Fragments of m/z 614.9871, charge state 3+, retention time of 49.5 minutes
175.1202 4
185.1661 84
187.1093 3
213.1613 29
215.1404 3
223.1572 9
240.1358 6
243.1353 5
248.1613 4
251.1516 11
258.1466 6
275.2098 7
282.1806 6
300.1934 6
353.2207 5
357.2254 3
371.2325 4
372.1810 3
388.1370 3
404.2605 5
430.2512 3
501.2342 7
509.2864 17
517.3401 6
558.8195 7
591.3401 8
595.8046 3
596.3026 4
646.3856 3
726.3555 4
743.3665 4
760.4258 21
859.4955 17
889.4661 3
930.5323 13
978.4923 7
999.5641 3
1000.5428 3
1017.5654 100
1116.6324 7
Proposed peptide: TVRPHLNDQEYEITK
P(correct): 90%
Alternative assignments: none
Formula: C80H127N23O27
Monoisotopic mass: 1841.9272 Da
Precursor mass error: +6.7 ppm
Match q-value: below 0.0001
Source protein: Choline/carnitine acyltransferase domain-containing protein (A0A8R2ASD8)
Neutral mass: 1841.939 Da
Marked peaks: 591.34 -> b5; 248.16 -> y2; 596.30 -> b10^2+ isotope; 595.80 -> b10^2+; 357.23 -> b3

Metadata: The origin of the sample is Bombyx mori. The sample: material: whole animal; time: egg, freshly laid (white); stage: egg. For digestion, trypsin was used. Fragment spectra were generated by HCD and measured on Orbitrap Exploris 480.